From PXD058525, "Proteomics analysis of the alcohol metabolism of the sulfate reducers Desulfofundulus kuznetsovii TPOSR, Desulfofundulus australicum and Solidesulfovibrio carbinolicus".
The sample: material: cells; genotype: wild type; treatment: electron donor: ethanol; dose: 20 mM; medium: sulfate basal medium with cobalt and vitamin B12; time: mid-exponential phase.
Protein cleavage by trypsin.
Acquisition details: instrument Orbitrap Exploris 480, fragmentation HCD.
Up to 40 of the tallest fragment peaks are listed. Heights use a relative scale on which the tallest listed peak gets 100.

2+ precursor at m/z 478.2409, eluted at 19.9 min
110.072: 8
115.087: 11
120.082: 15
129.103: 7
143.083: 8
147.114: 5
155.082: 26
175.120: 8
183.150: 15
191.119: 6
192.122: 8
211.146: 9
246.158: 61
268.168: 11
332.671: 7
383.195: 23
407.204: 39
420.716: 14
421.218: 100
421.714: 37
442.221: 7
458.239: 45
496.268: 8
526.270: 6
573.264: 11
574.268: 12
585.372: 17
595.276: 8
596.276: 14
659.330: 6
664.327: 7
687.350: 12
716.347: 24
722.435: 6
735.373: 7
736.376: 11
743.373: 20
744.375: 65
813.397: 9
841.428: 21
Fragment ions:
147.11: y1 +K
496.27: y4 +FMA
659.33: y5 +Y
716.35: y6 +G
813.40: y7 +P
407.20: y7²⁺
143.08: b2 +AA
129.10: y1-H2O
442.22: b5-H2O
115.09: a2
120.08: F immonium
Matches:
1) AAPGYFMAK (prob. 0.99)
Modifications: none; Monoisotopic mass: 954.4633 Da; Mass error: +4.1 ppm; Share of listed intensity explained: 19%; Bonds covered: 5 of 8; Precursor neutral mass: 954.467 Da; Order not fixed by the main ion series: F6-A8
Apparently also in the isolation window: LPGLDPDAR (2+), giving y1 175.12, b2 211.15, y2 246.16, b3 268.17, y4 458.24, y5 573.26, y7 743.37